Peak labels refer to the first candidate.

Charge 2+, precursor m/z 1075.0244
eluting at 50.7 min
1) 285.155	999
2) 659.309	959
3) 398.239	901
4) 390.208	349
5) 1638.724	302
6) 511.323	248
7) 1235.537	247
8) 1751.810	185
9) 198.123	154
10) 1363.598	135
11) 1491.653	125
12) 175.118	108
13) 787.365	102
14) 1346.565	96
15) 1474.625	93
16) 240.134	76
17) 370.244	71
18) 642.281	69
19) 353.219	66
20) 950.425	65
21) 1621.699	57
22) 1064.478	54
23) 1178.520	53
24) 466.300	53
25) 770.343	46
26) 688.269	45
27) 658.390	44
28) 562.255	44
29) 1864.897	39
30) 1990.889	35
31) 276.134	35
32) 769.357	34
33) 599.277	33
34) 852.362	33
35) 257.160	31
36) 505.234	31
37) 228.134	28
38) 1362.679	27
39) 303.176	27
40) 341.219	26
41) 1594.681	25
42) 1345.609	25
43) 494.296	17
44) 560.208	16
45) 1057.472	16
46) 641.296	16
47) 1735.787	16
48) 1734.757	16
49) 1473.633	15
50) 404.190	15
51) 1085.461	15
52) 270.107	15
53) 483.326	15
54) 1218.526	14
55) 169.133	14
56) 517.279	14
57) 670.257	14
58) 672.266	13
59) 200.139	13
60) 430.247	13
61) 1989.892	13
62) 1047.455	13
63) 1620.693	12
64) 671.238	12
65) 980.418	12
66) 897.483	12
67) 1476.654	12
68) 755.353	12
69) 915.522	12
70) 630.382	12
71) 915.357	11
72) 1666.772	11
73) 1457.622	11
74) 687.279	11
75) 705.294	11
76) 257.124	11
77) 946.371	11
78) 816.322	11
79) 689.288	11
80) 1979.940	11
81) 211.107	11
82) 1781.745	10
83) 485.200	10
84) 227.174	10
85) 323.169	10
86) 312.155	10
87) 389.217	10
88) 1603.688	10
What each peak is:
285.155: b2
659.309: y6
398.239: b3
390.208: y3
1638.724: y14
511.323: b4
1235.537: y11
1751.810: y15
1363.598: y12
1491.653: y13
175.118: y1
787.365: y7
1346.565: y12-NH3
1474.625: y13-NH3
370.244: a3
642.281: y6-NH3
950.425: y8
1621.699: y14-NH3
1064.478: y9
1178.520: y10
770.343: y7-NH3
658.390: b5
562.255: y5
1864.897: y16
276.134: internal-FQ
769.357: y7-H2O
257.160: a2
505.234: y4
228.134: internal-NI
1362.679: b11
303.176: y2
341.219: internal-NII
494.296: b4-NH3
641.296: y6-H2O
1473.633: y13-H2O
404.190: internal-FQQ
270.107: internal-PGD
483.326: a4
517.279: internal-IFQQ
200.139: internal-NI-CO
1047.455: y9-NH3
1620.693: y14-H2O
897.483: b7-NH3
257.124: internal-QQ
485.200: internal-PGDSQ
227.174: internal-II
389.217: internal-IFQ
Assignment: (+57.02)-INIIFQQGNNYQPGDSQR [moderate, 70%]
Measured neutral mass: 2148.034 Da

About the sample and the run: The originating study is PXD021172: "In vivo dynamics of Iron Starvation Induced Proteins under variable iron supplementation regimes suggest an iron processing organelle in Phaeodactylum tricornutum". Source species: Phaeodactylum tricornutum. Digestion: trypsin. Instrument = Q Exactive Plus.